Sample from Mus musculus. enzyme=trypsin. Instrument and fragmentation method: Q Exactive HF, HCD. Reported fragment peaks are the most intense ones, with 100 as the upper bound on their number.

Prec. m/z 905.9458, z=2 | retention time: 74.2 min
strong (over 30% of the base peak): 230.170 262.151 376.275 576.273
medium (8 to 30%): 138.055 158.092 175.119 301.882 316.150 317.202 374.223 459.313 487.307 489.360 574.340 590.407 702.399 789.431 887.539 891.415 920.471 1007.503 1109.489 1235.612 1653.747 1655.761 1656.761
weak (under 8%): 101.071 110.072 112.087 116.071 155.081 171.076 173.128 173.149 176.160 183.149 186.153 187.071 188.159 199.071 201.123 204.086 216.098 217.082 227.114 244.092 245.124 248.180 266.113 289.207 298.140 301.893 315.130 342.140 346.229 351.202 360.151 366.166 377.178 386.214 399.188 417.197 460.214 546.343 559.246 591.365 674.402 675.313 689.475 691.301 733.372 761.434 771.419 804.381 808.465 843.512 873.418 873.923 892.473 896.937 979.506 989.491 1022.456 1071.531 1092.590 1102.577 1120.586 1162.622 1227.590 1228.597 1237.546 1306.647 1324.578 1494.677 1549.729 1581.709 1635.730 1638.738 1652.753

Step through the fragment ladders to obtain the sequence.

The precursor m/z of 905.9458 at charge 2+ translates to a neutral mass of 1809.877 Da.

y series from the C-terminal end, starting value H2O + H+ (19.018):
y1 175.119: +156.101 = R
y2 262.151: +87.032 = S
y3 377.178: +115.027 = D
y5 576.273: +199.095 = a gap (could be A + Q, in either order)
y6 691.301: +115.028 = D
y7 804.381: +113.080 = L/I
y8 891.415: +87.034 = S
y9 1022.456: +131.041 = M
y10 1109.489: +87.033 = S
y11 1237.546: +128.057 = Q
y12 1324.578: +87.032 = S
y14 1494.677: +170.099 = a gap (could be A + V, or G + L/I, in either order)
Gap between the last y ion and the whole peptide (MH+): 316.21 = S with the terminal +229.16

b ladder (N-terminus first), start = proton (1.007):
b1 317.202: +316.195 = S with the terminal +229.16
b2 374.223: +57.021 = G
b3 487.307: +113.084 = L/I
b4 574.340: +87.033 = S
b5 702.399: +128.059 = Q
b6 789.431: +87.032 = S
b7 920.471: +131.040 = M
b8 1007.503: +87.032 = S
b9 1120.586: +113.083 = L/I
b10 1235.612: +115.026 = D
b11 1306.647: +71.035 = A
b13 1549.729: +243.082 = a gap (could be D + Q, or E + N, or G + W, in either order)
Gap from the last b ion to MH+ - H2O: 243.14 = a gap (could be R + S, in either order)

The complement of y 377.178 lies 128.07 from b 1306.647: Q

The peptide assignment is [TMT6plex]-SGLSQSMSIDAQDSR, for which the calculated mass is 1809.873 Da. These steps cannot tell L from I.

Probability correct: 99%
Fragment ions:
y2	262.151
y5	576.273
cleaved tag	230.170
y1	175.119
b10	1235.612
b6	789.431
b3	487.307
a3	459.313
b2	374.223
b4	574.340
b8	1007.503
b1	317.202
b5	702.399
y10	1109.489
b7	920.471
internal SID	316.150
y1-NH3	158.092
y8	891.415
a1	289.207
prec-H2O 2+	896.937
b6-H2O	771.419
y12	1324.578
y6	691.301
a6	761.434
y2-NH3	245.124
b13	1549.729
b9	1120.586
y3-NH3	360.151
immonium R-NH3	112.087
b11	1306.647
b8-H2O	989.491
internal QD	244.092
a5	674.402
y3	377.178
y14	1494.677
a7	892.473
internal SID-H2O	298.140
immonium Q	101.071
y9	1022.456
internal SQ	216.098
internal DAQ	315.130
internal LS	201.123
y11	1237.546
a2	346.229
a9	1092.590
a4	546.343
internal LS-CO	173.128
a8	979.506
b9-H2O	1102.577
internal DA	187.071
y7	804.381
y5-NH3	559.246